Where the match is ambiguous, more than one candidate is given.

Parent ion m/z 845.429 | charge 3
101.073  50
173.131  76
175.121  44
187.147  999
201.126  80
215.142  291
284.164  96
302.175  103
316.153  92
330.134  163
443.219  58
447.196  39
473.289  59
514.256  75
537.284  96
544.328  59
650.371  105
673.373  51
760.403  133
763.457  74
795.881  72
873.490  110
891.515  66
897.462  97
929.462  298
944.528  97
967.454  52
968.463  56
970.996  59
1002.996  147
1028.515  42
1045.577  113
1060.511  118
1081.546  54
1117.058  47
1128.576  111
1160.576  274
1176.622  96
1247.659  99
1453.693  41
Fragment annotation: 175.121 [y1], 537.284 [y4], 650.371 [y5], 763.457 [y6], 891.515 [y8], 1453.693 [y13], 795.881 [y14²⁺], 929.462 [y17²⁺], 1002.996 [y18²⁺], 1060.511 [y19²⁺], 1117.058 [y20²⁺], 1160.576 [y21²⁺], 215.142 [b2], 302.175 [b3], 944.528 [b9], 897.462 [y17-CH4SO²⁺], 970.996 [y18-CH4SO²⁺], 1028.515 [y19-CH4SO²⁺], 1128.576 [y21-CH4SO²⁺], 284.164 [b3-H2O], 187.147 [a2], 173.131 [internal IS-CO], 201.126 [internal IS], 316.153 [internal SLD], 101.073 [immonium Q]
Possible sequences:
1. TISLDFPGIHGNDEM[+15.9949]GAIISQFR	99%
PTMs: oxidation on M15 | Bonds covered: 12 of 22 | Precursor neutral mass: 2533.265 Da | Residues whose order the peaks leave open: T1-I2, P7-I9, G11-M15, G16-A17, S20-F22
Probably co-isolated: DVDIAMTALSEAGIQR, charge 2, m/z 845.44; its peaks: 330.134 [b3], 443.219 [b4], 473.289 [y4], 514.256 [b5], 544.328 [y5], 673.373 [y6], 760.403 [y7], 873.490 [y8], 1045.577 [y10], 1176.622 [y11], 1247.659 [y12]

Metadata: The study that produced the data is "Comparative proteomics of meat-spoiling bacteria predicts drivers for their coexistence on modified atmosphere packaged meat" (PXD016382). Sample conditions: material: bacterial cells; medium: meat simulation medium; time: exponential growth phase. The peptides come from proteins digested with trypsin. Instrument: Q Exactive HF-X; fragmentation: HCD.